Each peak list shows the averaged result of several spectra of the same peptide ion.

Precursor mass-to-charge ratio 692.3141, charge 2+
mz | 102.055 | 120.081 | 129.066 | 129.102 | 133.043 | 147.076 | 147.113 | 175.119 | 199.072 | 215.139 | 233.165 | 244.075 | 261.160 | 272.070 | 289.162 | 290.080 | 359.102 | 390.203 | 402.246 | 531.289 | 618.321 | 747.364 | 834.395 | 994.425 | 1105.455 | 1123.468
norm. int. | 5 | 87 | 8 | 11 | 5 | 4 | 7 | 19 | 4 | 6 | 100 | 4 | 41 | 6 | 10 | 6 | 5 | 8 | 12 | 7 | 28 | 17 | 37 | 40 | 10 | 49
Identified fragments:
ion	m/z
imm. E	102.055
imm. F	120.081
imm. C(cam)	133.043
y1	175.119
a2	233.165
b2	261.160
int EC(cam)-18	272.070
y2	289.162
int EC(cam)	290.080
b3	390.203
y3	402.246
y4	531.289
y5	618.321
y6	747.364
y7	834.395
y8	994.425
y9-18	1105.455
y9	1123.468
Possible identities:
- FLEC(cam)SESELNR (prob. 0.99)
Mods: carbamidomethylation on C4 | Matched intensity: 91% | Bonds covered: 9 of 10 | From protein: Type I restriction enzyme EcoKI specificity subunit (hsdS, P05719) | Organism: Escherichia coli

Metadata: Biological source: Escherichia coli. Ion dissociation was performed by HCD.